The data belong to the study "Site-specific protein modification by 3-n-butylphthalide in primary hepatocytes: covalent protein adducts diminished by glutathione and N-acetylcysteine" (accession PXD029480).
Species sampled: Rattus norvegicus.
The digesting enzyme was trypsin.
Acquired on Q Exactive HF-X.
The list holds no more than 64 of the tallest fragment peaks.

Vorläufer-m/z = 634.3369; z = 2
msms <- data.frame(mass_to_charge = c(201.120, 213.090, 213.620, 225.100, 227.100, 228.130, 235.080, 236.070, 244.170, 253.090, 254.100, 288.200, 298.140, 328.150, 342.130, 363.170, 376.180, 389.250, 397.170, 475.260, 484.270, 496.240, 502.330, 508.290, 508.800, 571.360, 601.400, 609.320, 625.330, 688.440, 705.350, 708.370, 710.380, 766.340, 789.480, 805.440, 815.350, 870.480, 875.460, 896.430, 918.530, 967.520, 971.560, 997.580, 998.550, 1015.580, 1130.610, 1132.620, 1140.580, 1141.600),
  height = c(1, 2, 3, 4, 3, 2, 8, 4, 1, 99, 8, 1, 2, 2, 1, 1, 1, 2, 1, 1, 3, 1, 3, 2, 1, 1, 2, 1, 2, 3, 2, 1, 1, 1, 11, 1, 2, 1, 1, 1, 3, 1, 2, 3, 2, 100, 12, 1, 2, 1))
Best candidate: HDPETSVLTLR, confident
Modified residues: none | Monoisotopic mass: 1266.6568 Da | Intensity explained: 84% | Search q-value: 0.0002 | Neutral mass: 1266.659 Da | Peptide ends: one end was not made by the enzyme | Residues whose order the peaks leave open: L10-R11
Assignments: 288.200 (y2), 389.250 (y3), 502.330 (y4), 601.400 (y5), 688.440 (y6), 789.480 (y7), 918.530 (y8), 1015.580 (y9), 508.290 (y9++), 1130.610 (y10), 253.090 (b2), 766.340 (b7), 997.580 (y9-H2O), 998.550 (y9-NH3), 235.080 (b2-H2O), 225.100 (a2), 625.330 (p-H2O++), 227.100 (internal-PE), 328.150 (internal-PET), 342.130 (internal-DPE)